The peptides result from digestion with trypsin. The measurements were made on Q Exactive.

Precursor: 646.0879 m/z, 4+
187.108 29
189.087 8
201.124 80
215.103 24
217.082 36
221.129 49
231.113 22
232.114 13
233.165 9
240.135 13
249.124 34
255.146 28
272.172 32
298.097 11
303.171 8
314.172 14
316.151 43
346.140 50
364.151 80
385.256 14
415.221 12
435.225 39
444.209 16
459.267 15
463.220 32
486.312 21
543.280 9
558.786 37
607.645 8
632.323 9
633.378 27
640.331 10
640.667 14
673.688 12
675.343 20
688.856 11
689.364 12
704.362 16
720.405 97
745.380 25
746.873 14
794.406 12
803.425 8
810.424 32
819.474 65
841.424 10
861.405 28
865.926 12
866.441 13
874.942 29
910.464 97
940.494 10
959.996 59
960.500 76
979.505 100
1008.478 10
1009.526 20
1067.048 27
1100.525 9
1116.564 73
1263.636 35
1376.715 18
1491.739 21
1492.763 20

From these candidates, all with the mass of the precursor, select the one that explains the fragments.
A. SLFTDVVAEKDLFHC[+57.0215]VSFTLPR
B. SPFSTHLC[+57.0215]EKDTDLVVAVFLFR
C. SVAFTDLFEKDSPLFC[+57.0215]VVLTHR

Answer: A, SLFTDVVAEKDLFHC[+57.0215]VSFTLPR.

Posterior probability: 99%
Assignments: 272.172 y2 | 385.256 y3 | 633.378 y5 | 720.405 y6 | 819.474 y7 | 979.505 y8 | 1116.564 y9 | 558.786 y9++ | 1263.636 y10 | 632.323 y10++ | 1376.715 y11 | 688.856 y11++ | 1491.739 y12 | 810.424 y13++ | 874.942 y14++ | 910.464 y15++ | 959.996 y16++ | 640.331 y16+++ | 1009.526 y17++ | 1067.048 y18++ | 745.380 y19+++ | 794.406 y20+++ | 201.124 b2 | 255.146 y2-NH3 | 866.441 y14-NH3++ | 187.108 internal VS | 189.087 internal TD-CO | 215.103 internal DV | 217.082 internal TD | 221.129 internal FT-CO | 231.113 internal FT-H2O | 249.124 internal FT | 298.097 internal HC[+57.0215] | 314.172 internal DVV | 316.151 internal TDV | 346.140 internal FTD-H2O | 364.151 internal FTD | 415.221 internal TDVV | 435.225 internal VSFT | 444.209 internal AEKD | 463.220 internal FTDV | 640.667 y16+++ isotope | 689.364 y11++ isotope | 960.500 y16++ isotope